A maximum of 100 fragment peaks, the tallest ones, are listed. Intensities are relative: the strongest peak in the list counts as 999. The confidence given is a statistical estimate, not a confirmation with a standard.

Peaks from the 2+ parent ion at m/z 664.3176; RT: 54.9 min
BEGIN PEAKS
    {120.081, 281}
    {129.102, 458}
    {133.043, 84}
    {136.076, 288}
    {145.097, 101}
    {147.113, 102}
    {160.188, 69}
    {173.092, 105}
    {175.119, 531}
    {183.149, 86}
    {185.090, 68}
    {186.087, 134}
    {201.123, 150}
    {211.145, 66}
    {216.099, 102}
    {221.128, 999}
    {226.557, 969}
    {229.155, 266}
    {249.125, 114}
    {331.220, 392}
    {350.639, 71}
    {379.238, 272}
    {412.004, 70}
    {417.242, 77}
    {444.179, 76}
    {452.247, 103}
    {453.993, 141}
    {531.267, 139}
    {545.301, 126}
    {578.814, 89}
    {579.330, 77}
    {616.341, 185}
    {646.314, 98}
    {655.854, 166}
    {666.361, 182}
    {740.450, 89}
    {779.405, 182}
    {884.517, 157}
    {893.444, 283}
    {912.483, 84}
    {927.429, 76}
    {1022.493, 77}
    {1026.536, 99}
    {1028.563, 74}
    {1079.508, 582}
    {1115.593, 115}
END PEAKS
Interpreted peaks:
mz,ion
175.119,y1
417.242,y3
545.301,y4
616.341,y5
779.405,y6
893.444,y7
1022.493,y8
1079.508,y9
249.125,b2
221.128,a2
120.081,immonium F
136.076,immonium Y
Peptide: TFGENYAQELR (99%)
Backbone bonds with an ion: 8 of 10 | From protein: Pyridoxal phosphate homeostasis protein (CBS1_00800, A0ABX5QPX0) | Protein's organism: Fervidobacterium changbaicum | Observed mass: 1326.621 Da | Residues the ladder does not order: T1-F2, E9-L10

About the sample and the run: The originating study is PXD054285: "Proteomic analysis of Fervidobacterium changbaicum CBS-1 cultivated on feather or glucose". Sample species: Fervidobacterium changbaicum. Conditions of this sample: strain: CBS-1; genome: CP026721. Protease for the digest: trypsin. Source instrument: Orbitrap Exploris 480.